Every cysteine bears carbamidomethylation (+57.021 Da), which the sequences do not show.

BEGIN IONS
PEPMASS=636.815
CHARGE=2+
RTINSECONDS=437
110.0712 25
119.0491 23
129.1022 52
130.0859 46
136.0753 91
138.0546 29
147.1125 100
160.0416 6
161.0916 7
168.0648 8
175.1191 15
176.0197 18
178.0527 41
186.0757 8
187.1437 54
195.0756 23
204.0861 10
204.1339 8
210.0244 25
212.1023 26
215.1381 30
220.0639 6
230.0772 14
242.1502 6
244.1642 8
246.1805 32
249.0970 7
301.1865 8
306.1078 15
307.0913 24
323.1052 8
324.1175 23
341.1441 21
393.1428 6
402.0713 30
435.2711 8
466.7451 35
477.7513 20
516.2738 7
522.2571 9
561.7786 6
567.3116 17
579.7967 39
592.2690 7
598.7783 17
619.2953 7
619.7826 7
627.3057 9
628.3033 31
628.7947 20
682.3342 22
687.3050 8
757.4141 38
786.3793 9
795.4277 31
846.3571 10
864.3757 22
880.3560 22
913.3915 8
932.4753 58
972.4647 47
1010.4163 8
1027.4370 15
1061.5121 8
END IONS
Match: NPEHLDSAYVK (prob. 99%)
Modifications: none; Elemental formula: C56H85N15O19; Matched intensity: 53%; Backbone bonds with an ion: 9 of 10; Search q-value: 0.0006; Precursor neutral mass: 1271.615 Da; Stretches of unproven order: S7-A8
Interpreted peaks: 110.07 immonium H, 129.10 y(1)-H2O, 130.09 y(1)-NH3, 136.08 immonium Y, 147.11 y(1), 195.08 b(2)-NH3, 212.10 b(2), 246.18 y(2), 324.12 b(3)-NH3, 341.14 b(3), 466.75 y(8)++, 522.26 y(9)-H2O++, 567.31 y(5), 579.80 y(10)++, 592.27 internal PEHLD, 628.30 precursor-NH3++, 682.33 y(6), 795.43 y(7), 864.38 b(8), 932.48 y(8), 1010.42 b(9)-NH3, 1027.44 b(9), 1061.51 y(9)

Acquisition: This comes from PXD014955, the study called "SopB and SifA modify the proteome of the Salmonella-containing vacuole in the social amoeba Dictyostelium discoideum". The study covers Dictyostelium discoideum and Salmonella enterica subsp. enterica serovar Typhimurium str. 14028S. Conditions of this sample: fraction: gel slice 1. The digestion used trypsin. Acquisition details: instrument Q Exactive, fragmentation HCD.